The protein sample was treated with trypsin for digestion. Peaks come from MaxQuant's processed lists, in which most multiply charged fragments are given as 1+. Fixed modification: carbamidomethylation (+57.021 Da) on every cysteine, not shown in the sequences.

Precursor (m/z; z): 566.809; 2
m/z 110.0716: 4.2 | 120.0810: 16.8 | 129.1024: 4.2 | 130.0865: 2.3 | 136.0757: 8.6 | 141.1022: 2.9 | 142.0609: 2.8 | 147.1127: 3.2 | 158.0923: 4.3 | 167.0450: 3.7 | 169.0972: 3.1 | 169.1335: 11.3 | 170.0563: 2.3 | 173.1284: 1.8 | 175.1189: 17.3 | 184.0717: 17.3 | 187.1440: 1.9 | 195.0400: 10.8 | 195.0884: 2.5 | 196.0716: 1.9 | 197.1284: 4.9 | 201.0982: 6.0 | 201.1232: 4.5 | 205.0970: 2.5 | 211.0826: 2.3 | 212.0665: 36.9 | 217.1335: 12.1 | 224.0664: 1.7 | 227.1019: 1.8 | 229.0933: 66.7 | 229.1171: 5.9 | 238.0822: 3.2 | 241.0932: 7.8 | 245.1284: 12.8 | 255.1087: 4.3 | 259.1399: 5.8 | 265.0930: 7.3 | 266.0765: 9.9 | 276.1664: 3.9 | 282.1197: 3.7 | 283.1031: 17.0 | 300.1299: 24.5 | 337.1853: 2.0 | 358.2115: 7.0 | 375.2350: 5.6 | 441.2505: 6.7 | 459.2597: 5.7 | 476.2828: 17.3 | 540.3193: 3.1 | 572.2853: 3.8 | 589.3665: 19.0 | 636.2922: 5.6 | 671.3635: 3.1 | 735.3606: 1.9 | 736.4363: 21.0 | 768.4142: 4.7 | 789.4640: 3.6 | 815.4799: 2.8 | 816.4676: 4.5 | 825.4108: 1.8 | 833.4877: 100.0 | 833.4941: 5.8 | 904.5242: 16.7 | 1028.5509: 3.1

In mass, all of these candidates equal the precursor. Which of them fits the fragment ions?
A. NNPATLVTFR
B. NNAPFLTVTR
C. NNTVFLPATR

B = NNAPFLTVTR. Matched b and y ions by option: 4 for A, 10 for B and 4 for C.

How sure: almost certain
Fragment assignments:
immonium F	120.08
AP-CO internal	141.10
y1-NH3	158.09
AP internal	169.10
TV-CO internal	173.13
y1	175.12
a2	201.10
TV internal	201.12
b2-H2O	211.08
b2-NH3	212.07
PF-CO internal	217.13
b2	229.09
PF internal	245.13
y2-NH3	259.14
y2	276.17
b3-H2O	282.12
b3-NH3	283.10
b3	300.13
y3-NH3	358.21
y3	375.24
y4-NH3	459.26
y4	476.28
y5	589.37
y6	736.44
y7-H2O	815.48
y7-NH3	816.47
y7	833.49
y8	904.52